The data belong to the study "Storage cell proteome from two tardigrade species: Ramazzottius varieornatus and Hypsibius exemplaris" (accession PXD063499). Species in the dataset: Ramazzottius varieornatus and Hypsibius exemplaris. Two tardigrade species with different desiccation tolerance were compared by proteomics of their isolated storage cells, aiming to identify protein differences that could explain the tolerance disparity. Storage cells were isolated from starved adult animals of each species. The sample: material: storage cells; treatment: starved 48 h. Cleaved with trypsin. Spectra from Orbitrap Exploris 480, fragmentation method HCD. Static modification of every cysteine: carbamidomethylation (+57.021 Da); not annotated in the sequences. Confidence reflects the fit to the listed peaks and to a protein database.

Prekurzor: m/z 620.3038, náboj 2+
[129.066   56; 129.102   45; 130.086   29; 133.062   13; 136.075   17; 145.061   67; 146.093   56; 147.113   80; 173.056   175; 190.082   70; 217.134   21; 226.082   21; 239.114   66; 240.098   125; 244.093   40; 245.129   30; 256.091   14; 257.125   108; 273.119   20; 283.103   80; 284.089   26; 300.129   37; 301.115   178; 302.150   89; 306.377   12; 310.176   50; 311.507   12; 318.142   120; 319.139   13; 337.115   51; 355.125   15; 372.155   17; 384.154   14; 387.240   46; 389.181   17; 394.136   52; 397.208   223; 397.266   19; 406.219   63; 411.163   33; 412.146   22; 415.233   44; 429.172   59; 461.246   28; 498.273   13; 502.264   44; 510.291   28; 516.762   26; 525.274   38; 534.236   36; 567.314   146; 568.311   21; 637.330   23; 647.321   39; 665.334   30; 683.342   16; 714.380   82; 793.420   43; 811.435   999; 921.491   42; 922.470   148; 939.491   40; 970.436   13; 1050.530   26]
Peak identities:
| m/z | ion |
|---|---|
| 147.11 | y1 |
| 310.18 | y2 |
| 397.21 | y3 |
| 510.29 | y4 |
| 567.31 | y5 |
| 714.38 | y6 |
| 811.44 | y7 |
| 406.22 | y7²⁺ |
| 939.49 | y8 |
| 173.06 | b2 |
| 301.12 | b3 |
| 429.17 | b4 |
| 129.10 | y1-H2O |
| 130.09 | y1-NH3 |
| 793.42 | y7-H2O |
| 921.49 | y8-H2O |
| 922.47 | y8-NH3 |
| 461.25 | y8-H2O²⁺ |
| 1050.53 | y9-NH3 |
| 525.27 | y9-H2O²⁺ |
| 283.10 | b3-H2O |
| 284.09 | b3-NH3 |
| 411.16 | b4-H2O |
| 412.15 | b4-NH3 |
| 145.06 | a2 |
| 273.12 | a3 |
| 217.13 | internal-PF-CO |
| 244.09 | internal-DQ |
| 245.13 | internal-PF |
| 257.13 | internal-QQ |
| 302.15 | internal-PFG |
| 415.23 | internal-PFGI |
| 502.26 | internal-PFGIS |
| 136.08 | immonium Y |
Top candidate: GDQQPFGISYK
Match confidence: very high, 99%
Could also be: n/a
Mods: none | Formula: C56H82N14O18 | Theoretical neutral mass: 1238.5932 Da | Mass error: -0.1 ppm | Bond coverage: 9 of 10 | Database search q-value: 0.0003 | Protein: Peptidase C1A papain C-terminal domain-containing protein (RvY_10160-1, A0A1D1VBU7) | Species: Ramazzottius varieornatus | Measured neutral mass: 1238.593 Da | Residues whose order the peaks leave open: G1-D2